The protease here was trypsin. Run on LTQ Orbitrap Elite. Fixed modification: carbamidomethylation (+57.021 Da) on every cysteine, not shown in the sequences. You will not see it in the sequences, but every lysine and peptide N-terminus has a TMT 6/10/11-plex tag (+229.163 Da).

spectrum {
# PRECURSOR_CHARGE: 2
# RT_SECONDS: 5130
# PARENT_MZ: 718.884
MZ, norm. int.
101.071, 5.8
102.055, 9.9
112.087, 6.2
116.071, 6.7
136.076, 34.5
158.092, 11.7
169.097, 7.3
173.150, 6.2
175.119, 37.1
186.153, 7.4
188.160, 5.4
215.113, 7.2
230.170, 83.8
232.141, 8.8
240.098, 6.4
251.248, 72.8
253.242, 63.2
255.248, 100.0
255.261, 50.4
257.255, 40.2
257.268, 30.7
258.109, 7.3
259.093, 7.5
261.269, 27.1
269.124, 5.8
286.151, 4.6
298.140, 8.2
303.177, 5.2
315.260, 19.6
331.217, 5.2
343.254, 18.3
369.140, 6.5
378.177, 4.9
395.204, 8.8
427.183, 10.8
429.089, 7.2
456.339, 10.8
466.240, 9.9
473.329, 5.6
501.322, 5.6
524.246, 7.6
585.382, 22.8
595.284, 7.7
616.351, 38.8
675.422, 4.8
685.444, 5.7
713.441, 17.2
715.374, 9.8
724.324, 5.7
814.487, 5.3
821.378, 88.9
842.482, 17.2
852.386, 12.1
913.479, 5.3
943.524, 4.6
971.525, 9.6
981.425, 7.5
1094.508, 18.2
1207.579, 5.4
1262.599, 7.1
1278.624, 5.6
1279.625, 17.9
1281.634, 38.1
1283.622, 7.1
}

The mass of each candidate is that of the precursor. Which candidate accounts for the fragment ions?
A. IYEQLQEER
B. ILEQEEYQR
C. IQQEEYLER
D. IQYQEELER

Answer: B (ILEQEEYQR). How many b and y ions does each candidate match? 3 for A, 14 for B, 3 for C and 3 for D.

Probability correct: 0.99
Peak labels:
ion	m/z
imm Q	101.071
imm E	102.055
imm R-NH3	112.087
imm Y	136.076
y1-NH3	158.092
y1	175.119
tag ion	230.170
y2-NH3	286.151
y2	303.177
a1	315.260
b1	343.254
b2	456.339
y3	466.240
b3	585.382
y4	595.284
a4	685.444
b4	713.441
y5	724.324
a5	814.487
b5	842.482
y6	852.386
a6	943.524
b6	971.525
y7	981.425
y8	1094.508